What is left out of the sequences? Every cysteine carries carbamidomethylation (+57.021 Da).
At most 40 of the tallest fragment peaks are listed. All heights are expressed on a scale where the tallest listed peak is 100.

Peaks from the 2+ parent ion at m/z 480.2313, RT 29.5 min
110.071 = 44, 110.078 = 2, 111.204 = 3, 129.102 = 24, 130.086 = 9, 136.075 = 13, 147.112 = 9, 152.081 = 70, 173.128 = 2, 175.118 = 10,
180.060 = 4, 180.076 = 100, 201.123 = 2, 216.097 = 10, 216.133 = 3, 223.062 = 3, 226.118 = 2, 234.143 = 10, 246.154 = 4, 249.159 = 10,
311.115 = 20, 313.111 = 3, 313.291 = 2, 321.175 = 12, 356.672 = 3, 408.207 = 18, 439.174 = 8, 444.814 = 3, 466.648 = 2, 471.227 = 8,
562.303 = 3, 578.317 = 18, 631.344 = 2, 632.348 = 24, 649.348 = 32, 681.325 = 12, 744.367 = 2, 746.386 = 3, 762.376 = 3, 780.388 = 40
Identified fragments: 147.11 [y1 +K], 234.14 [y2 +S], 321.18 [y3 +S], 408.21 [y4 +S], 578.32 [y6 +GL], 649.35 [y7 +A], 780.39 [y8 +M], 180.08 [b1 +[+42.0106]-H], 311.12 [b2 +M], 439.17 [b4 +AG], 129.10 [y1-H2O], 130.09 [y1-NH3], 216.13 [y2-H2O], 631.34 [y7-H2O], 762.38 [y8-H2O], 152.08 [a1], 471.23 [prec-H2O 2+], 173.13 [LS-CO internal], 201.12 [LS internal], 110.07 [immonium H]
Ranked matches:
- [+42.0106]-HMAGLSSSK: 0.99
Modified residues: acetylation on the N-terminus | Elemental formula: C39H66N12O14S | Monoisotopic mass: 958.4542 Da | Error: -6.4 ppm | Matched intensity: 79% | Protein match: Polymerase delta-interacting protein 3 (POLDIP3, Q9BY77) | Location: 210-218 | Measured neutral mass: 958.448 Da

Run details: This sample is of Homo sapiens origin. The peptide ions were fragmented by HCD.